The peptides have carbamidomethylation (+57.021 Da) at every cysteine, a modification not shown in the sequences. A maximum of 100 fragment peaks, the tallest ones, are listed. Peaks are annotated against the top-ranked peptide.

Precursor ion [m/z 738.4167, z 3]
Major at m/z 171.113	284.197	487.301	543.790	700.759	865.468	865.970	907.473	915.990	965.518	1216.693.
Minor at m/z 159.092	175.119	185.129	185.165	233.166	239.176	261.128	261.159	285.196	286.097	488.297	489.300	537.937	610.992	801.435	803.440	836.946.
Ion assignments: 175.119 y1+ +R, 487.301 y4+ +LAQ, 801.435 y15++, 836.946 y16++ +A, 865.468 y17++ +G, 915.990 y18++ +T, 965.518 y19++ +V, 171.113 b2+ +VA, 284.197 b3+ +I, 907.473 y18-NH3++, 185.129 int. AI, 865.970 y17++ M+1
Peptide candidates:
1. VAIVTGANTGIGKETAKDLAQR [highly likely, 90%]
Modifications: none; Precursor mass error: +4.8 ppm; Explained intensity: 64%; Bonds covered: 8 of 21; Protein: Retinol dehydrogenase 11 (Rdh11, Q9QYF1); Residues: 40-61; Taxon: Mus musculus

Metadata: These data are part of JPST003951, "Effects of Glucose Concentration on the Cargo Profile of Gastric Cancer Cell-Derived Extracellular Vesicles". Organism: Mus musculus. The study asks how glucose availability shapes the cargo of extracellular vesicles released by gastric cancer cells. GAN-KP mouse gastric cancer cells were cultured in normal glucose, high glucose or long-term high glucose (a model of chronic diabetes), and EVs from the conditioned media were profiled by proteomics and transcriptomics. Conditions of this sample: strain: GAN-KP gastric cancer cells; material: extracellular vesicles from conditioned medium. The digestion used trypsin. The peptides were measured on Q Exactive.